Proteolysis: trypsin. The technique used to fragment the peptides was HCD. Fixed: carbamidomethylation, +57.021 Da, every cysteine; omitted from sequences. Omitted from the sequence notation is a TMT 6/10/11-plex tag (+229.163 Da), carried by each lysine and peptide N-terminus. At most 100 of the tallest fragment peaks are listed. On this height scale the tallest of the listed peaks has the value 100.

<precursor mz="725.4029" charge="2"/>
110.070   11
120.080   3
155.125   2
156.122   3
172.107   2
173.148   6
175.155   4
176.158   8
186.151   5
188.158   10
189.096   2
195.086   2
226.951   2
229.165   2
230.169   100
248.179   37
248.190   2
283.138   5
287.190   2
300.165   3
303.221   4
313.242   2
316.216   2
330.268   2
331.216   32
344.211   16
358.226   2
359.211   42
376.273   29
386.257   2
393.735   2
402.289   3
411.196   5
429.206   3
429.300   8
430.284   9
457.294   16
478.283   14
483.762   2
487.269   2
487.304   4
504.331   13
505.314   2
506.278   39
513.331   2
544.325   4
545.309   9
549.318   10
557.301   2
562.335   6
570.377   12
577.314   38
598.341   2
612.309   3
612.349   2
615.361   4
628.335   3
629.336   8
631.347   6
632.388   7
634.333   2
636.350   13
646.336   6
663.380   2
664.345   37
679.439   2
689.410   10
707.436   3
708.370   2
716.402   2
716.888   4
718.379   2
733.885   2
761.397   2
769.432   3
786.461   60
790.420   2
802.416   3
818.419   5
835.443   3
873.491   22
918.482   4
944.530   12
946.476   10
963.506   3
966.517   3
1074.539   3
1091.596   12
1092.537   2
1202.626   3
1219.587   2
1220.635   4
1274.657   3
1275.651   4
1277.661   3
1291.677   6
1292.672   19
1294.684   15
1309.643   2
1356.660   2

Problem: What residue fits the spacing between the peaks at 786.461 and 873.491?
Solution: Gap 87.030: serine (S), residue mass 87.032.

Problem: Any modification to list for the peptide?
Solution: Negative.

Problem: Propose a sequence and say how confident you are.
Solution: EFASPGQQK - 0.99

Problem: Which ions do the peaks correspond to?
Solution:
- cleaved tag, 230.169
- y5, 786.461
- b1, 359.211
- b2, 506.278
- b3, 577.314
- b4, 664.345
- a1, 331.216
- y1, 376.273
- y6, 873.491
- a2, 478.283
- y2, 504.331
- a4, 636.350
- y7, 944.530
- y8, 1091.596
- a3, 549.318
- b7, 946.476
- y4, 689.410
- y3, 632.388
- b4-H2O, 646.336
- b6, 818.419
- internal-PGQQ, 411.196
- internal-PGQ, 283.138
- a7, 918.482
- parent-NH3^2, 716.888
- y3-NH3, 615.361
- y2-NH3, 487.304
- b8, 1074.539
- y5-NH3, 769.432
- imm F, 120.080
- y5^2, 393.735
- a6, 790.420
- parent-H2O^2, 716.402
- b5, 761.397